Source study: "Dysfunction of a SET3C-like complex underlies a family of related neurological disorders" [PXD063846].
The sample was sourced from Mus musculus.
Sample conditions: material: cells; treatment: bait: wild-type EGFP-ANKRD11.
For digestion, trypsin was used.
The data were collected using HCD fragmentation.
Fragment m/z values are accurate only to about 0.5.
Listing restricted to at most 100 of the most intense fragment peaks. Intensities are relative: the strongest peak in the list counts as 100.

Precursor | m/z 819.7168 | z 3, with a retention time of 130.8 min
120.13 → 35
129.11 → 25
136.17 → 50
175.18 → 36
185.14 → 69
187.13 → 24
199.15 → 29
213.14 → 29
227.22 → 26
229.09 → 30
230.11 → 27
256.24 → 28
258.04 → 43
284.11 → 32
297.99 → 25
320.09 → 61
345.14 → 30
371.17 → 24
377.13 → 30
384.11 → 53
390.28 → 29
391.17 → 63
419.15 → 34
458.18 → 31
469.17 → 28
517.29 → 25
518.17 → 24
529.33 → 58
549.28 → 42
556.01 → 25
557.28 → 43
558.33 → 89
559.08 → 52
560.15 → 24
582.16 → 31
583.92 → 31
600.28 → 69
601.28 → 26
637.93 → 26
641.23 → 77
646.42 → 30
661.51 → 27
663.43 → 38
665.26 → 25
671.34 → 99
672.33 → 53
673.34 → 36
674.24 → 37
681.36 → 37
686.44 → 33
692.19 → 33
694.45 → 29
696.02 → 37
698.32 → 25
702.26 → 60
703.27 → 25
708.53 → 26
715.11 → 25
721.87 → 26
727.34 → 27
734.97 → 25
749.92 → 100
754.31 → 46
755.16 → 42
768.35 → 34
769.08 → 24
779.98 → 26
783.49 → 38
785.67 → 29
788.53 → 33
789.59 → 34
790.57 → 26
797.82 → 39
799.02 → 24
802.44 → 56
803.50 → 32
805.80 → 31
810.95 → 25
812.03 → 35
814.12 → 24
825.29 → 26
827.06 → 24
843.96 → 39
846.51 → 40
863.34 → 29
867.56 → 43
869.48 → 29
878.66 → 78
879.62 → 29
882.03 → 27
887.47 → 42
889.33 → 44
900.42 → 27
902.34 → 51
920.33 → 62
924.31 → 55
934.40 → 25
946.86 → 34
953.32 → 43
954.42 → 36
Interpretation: FGDVPWPC[+57.0215]PGGGDPEAM[+15.9949]AAALVAR 99%
Mods: carbamidomethylation on C8 and oxidation on M17; Formula: C108H161N29O33S2; Calculated mass: 2456.1253 Da; Cleavages seen: 11 of 23; From protein: NF-kappa-B inhibitor-like protein 1 (Nfkbil1, O88995); Location: 297-320; Protein's organism: Mus musculus; Order not fixed by the main ion series: F1-D3, P5-W6, P7-C8, P9-E15, A16-M17, V22-A23
Fragment assignments:
y16++	749.92
y7	671.34
y18++	878.66
y6	600.28
b3	320.09
b6	702.26
y5	529.33
y7 M+1	672.33
y9	889.33
y1	175.18
immonium F	120.13
b4	419.15
y4	458.18
y2-NH3	229.09
y3	345.14
y6 M+1	601.28
b6 M+1	703.27